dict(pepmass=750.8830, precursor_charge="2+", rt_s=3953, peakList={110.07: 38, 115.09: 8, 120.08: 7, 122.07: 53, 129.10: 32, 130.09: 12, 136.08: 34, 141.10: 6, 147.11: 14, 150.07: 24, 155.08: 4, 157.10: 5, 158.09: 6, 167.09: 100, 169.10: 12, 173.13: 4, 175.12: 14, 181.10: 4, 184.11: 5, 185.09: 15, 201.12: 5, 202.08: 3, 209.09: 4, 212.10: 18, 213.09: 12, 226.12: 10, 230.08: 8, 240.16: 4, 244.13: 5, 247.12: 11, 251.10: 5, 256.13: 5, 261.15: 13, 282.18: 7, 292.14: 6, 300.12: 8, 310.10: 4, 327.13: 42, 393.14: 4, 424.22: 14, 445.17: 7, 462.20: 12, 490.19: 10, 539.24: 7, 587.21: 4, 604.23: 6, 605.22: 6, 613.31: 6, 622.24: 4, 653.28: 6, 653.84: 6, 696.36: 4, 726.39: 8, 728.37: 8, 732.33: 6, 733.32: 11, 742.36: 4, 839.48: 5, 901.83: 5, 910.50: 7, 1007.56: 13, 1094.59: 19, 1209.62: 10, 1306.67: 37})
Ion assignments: 175.12 y1 +R, 613.31 y4 +YQF, 726.39 y5 +L, 839.48 y6 +L, 1007.56 y8 +PA, 1094.59 y9 +S, 1209.62 y10 +D, 1306.67 y11 +P, 653.84 y11 2+, 292.14 b2 +(cam)-HP, 158.09 y1-NH3, 167.09 a1, 141.10 int(PA-CO), 157.10 int(SP-CO), 169.10 int(PA), 185.09 int(SP), 213.09 int(PD), 256.13 int(SPA), 282.18 int(PAL), 300.12 int(PDS), 110.07 H immonium, 120.08 F immonium, 136.08 Y immonium
Best hit: (cam)-HPDSPALLYQFR
Posterior probability: 65%
Also possible: H(cam)PDSPALLYQFR (25%)
Protein: Actin-related protein 8 (ACTR8, Q9H981); Organism: Homo sapiens

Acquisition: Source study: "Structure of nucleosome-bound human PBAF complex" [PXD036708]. Sample source (organism): Homo sapiens. Conditions of this sample: strain: Expi293F; material: purified recombinant PBAF complex bound to acetylated nucleosome; treatment: DSS cross-linking with ADP-BeF3. The proteins underwent trypsin digestion. Fragmentation was carried out by HCD, with Q Exactive as the instrument.